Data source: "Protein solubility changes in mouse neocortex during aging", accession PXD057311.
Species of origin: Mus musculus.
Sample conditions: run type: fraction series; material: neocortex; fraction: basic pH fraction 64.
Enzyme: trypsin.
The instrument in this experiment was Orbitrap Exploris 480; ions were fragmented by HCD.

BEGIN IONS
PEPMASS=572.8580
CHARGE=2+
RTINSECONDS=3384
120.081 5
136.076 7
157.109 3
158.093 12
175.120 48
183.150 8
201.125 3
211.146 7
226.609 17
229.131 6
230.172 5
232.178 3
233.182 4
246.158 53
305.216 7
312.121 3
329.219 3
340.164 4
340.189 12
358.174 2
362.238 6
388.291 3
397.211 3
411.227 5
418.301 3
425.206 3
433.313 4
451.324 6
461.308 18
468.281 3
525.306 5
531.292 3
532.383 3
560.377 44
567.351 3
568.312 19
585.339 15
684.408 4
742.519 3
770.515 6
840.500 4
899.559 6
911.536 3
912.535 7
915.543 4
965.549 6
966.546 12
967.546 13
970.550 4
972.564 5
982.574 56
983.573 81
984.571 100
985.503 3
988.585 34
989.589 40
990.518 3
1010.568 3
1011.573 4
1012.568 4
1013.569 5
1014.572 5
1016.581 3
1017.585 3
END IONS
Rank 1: (tmtpro)-GVVPLEAR
Confidence: 0.99
Calculated monoisotopic mass: 1143.6936 Da
Precursor error: +6.8 ppm
Cleavages seen: 6 of 7
Neutral mass: 1143.701 Da
Residues the ladder does not order: P4-L5
Ions assigned: 246.158 = y2, 175.120 = y1, 560.377 = b3, 568.312 = y5-NH3, 461.308 = b2, 585.339 = y5, 340.189 = int PLE, 158.093 = y1-NH3, 305.216 = whole tag, 770.515 = b5, 899.559 = b6, 229.131 = y2-NH3, 362.238 = b1, 411.227 = int PLEA, 433.313 = a2, 684.408 = y6, 532.383 = a3, 742.519 = a5, 157.109 = y1-H2O, 358.174 = y3-NH3